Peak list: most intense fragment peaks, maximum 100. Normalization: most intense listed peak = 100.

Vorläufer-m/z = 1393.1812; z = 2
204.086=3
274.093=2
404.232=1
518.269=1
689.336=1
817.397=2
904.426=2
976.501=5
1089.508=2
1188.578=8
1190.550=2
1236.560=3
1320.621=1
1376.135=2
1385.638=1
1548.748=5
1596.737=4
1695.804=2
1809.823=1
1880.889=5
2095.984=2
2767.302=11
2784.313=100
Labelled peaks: y3+ +WAK 404.232, y4+ +N 518.269, y6+ +GN 689.336, y8+ +GA 817.397, y9+ +S 904.426, y11+ +GQ 1089.508, y12+ +F 1236.560, y15+ +NFV 1596.737, y24++ 1320.621, b9+ 976.501, b11+ +PD 1188.578, b14+ +NFV 1548.748, b15+ +F 1695.804, b17+ +GQ 1880.889, b20+ +SGA 2095.984, p+ 2784.313
Matches: {"SGPFGQVFRPDNFVFGQSGAGNNWAK with an M+1 precursor": "fairly high, 90%"}
Modified residues: none; Formula: C127H178N36O36; Neutral mass: 2784.348 Da (M+1 peak); Order taken from the database: S1-G2, P3-R9, P10-D11, N12-V14, G16-Q17, G19-A20, G21-N22, W24-K26

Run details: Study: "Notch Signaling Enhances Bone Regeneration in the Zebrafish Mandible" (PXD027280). This sample is of Danio rerio origin. The proteins underwent trypsin digestion. The measurements were made on Q Exactive HF. Peaks come from MaxQuant's processed lists, in which most multiply charged fragments are given as 1+.